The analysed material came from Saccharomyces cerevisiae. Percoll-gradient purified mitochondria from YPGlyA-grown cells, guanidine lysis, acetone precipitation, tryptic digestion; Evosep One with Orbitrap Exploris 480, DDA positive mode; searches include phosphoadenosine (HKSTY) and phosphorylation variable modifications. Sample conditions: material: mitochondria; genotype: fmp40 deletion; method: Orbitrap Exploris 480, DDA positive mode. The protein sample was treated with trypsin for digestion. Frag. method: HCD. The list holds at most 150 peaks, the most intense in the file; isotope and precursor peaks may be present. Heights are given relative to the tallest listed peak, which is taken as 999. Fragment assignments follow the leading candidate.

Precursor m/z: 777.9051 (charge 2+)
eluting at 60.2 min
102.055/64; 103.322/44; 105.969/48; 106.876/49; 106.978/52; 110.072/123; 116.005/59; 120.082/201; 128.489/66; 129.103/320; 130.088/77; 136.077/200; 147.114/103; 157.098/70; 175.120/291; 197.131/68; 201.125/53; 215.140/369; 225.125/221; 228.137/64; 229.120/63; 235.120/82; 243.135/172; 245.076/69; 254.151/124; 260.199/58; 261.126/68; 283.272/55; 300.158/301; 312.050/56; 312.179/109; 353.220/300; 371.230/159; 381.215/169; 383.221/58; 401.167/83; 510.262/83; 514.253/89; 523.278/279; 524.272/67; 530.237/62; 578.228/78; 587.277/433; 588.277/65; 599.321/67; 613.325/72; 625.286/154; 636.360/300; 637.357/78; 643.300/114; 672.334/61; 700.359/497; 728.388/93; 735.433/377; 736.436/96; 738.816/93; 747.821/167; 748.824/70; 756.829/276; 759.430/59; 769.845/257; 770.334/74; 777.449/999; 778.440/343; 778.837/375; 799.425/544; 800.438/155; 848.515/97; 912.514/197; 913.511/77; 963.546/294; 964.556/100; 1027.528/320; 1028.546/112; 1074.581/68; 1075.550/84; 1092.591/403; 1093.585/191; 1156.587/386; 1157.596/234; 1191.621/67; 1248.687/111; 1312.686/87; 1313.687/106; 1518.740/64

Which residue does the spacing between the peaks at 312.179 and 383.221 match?
Peak-to-peak difference 71.042; matches alanine (A), residue mass 71.037.

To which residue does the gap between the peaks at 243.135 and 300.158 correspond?
A residue mass of 57.021, that of glycine (G), matches the observed gap of 57.023.

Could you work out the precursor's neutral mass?
The expression (m/z − 1.00728) × 2 evaluates to 1553.796 Da.

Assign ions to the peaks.
175.120 = y1 | 312.179 = y2 | 383.221 = y3 | 587.277 = y5 | 700.359 = y6 | 799.425 = y7 | 912.514 = y8 | 1027.528 = y9 | 1156.587 = y10 | 1312.686 = y12 | 243.135 = b2 | 300.158 = b3 | 643.300 = b6 | 523.278 = y5-CH4SO | 636.360 = y6-CH4SO | 735.433 = y7-CH4SO | 848.515 = y8-CH4SO | 963.546 = y9-CH4SO | 1092.591 = y10-CH4SO | 225.125 = b2-H2O | 381.215 = b4-H2O | 510.262 = b5-H2O | 625.286 = b6-H2O | 102.055 = a1 | 215.140 = a2 | 129.103 = internal GV-CO | 157.098 = internal GV | 201.125 = internal VE-CO | 229.120 = internal VE | 401.167 = internal GVED | 110.072 = immonium H | 588.277 = y5 M+1 | 637.357 = y6-CH4SO M+1 | 736.436 = y7-CH4SO M+1 | 913.511 = y8 M+1 | 964.556 = y9-CH4SO M+1 | 1093.585 = y10-CH4SO M+1 | 1157.596 = y10 M+1 | 1313.687 = y12 M+1

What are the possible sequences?
ELGVEDIVLGM[Oxidation]AHR - 0.99

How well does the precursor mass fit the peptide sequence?
Expected m/z 777.9009; deviation +5.4 ppm.